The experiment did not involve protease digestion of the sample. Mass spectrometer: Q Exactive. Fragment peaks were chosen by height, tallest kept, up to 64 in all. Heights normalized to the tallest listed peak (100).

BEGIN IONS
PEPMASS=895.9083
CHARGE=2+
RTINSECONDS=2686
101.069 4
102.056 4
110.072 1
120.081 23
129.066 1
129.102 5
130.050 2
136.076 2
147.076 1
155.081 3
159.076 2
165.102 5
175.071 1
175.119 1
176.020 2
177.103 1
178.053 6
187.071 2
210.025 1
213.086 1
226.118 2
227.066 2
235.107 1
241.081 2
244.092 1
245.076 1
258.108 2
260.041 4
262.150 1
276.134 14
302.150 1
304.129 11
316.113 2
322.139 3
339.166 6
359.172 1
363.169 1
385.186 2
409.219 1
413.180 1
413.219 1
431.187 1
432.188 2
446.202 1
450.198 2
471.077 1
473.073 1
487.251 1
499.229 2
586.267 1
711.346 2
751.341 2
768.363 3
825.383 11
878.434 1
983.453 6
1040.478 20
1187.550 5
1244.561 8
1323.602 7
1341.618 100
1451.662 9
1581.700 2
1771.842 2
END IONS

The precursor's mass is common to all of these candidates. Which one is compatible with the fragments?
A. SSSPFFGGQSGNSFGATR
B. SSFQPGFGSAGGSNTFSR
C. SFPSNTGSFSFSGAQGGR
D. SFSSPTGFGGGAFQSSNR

The answer is B, SSFQPGFGSAGGSNTFSR.

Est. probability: 99%
Ion assignments: y14 = 1341.62, Imm-F = 120.08, y11 = 1040.48, int. FQ = 276.13, b3-H2O = 304.13, y8 = 825.38, y15-H2O = 1451.66, y13 = 1244.56, y14-H2O = 1323.60, y10 = 983.45, y12 = 1187.55, Imm-Q = 101.07, int. PG = 155.08, y7 = 768.36, b3 = 322.14, b4 = 450.20, b4-H2O = 432.19, y6 = 711.35, int. QP = 226.12, b7 = 751.34, int. SA = 159.08, a2 = 147.08, y2 = 262.15, b2 = 175.07, int. PGF = 302.15, y1 = 175.12, int. AG = 129.07, y3 = 409.22, int. PGFG = 359.17, int. SF = 235.11, int. SFQ = 363.17, int. PGFGS = 446.20, b6-H2O = 586.27